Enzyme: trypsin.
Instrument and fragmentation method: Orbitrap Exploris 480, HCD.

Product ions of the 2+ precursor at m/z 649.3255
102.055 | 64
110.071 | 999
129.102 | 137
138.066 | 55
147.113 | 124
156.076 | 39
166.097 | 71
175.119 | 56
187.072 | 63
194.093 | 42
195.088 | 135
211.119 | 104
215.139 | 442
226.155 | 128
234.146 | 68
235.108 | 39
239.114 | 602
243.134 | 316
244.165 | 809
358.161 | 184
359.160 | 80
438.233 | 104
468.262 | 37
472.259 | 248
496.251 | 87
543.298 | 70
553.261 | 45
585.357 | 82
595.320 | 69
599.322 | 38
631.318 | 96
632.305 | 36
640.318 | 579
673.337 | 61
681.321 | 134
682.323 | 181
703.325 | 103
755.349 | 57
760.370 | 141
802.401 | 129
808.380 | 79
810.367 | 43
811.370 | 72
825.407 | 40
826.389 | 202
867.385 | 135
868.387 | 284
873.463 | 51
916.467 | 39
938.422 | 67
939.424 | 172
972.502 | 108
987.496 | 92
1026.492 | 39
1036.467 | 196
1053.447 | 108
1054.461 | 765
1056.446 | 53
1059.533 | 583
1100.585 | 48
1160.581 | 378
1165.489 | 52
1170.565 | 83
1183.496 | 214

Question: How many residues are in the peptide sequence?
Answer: Residue count: 12.

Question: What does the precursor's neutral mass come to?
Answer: The m/z less the proton mass (1.00728), all multiplied by 2, is 1296.636 Da.

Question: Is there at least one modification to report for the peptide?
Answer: Yes, it has carbamidomethylation on C7.

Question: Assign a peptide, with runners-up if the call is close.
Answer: HTSGIVC(cam)APMPK [high]

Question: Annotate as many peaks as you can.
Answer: y1 147.11, y2 244.17, y4 472.26, y5 543.30, y6 703.33, y7 802.40, y9 972.50, y10 1059.53, y11 1160.58, b2 239.11, b5 496.25, b6 595.32, b7 755.35, b8 826.39, y1-H2O 129.10, y2-H2O 226.16, b8-H2O 808.38, b10-H2O 1036.47, a2 211.12, parent-H2O 2+ 640.32, imm. H 110.07
Looks chimeric with: IEDAGEGADGFSK, 2+, precursor 648.29. Ions: y2 234.15, b2 243.13, b3 358.16, y4 438.23, y5 553.26, y7 681.32, y8 810.37, y9 867.39, y10 938.42, y11 1053.45